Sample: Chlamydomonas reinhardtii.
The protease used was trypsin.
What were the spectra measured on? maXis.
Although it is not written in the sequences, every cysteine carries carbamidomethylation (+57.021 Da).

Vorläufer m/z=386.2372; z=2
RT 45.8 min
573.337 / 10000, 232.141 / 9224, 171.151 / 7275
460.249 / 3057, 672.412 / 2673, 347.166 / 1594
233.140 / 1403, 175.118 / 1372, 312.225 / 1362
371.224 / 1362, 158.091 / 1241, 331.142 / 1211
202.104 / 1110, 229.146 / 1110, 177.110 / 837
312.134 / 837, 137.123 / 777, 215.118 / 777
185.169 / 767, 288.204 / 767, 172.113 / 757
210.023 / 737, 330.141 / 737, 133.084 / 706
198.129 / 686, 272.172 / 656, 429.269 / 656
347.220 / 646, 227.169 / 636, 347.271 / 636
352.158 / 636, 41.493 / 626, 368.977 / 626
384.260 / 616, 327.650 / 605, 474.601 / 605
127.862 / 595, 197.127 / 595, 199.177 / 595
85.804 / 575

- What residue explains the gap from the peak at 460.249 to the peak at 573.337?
  The separation is 113.088, consistent with leucine or isoleucine (L/I) at residue mass 113.084.

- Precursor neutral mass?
  Applying (m/z − 1.00728) × 2 yields 770.460 Da.

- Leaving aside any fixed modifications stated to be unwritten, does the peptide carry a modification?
  No modifications to list.

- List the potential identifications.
    VVLLDGR 0.99

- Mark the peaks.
  m/z 175.12: y1
m/z 232.14: y2
m/z 347.17: y3
m/z 460.25: y4
m/z 573.34: y5
m/z 672.41: y6
m/z 312.23: b3
m/z 158.09: y1-NH3
m/z 215.12: y2-NH3
m/z 330.14: y3-NH3
m/z 171.15: a2

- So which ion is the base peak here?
  The identity of the m/z 573.337 peak is y5: the last 5 residues (LLDGR), charge 1+.

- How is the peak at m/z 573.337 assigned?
  m/z 573.337 represents y5, namely the last 5 residues (LLDGR), charge 1+.

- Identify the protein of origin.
  Tektin (CHLREDRAFT_24358, A8J8F6), residues 412 to 418.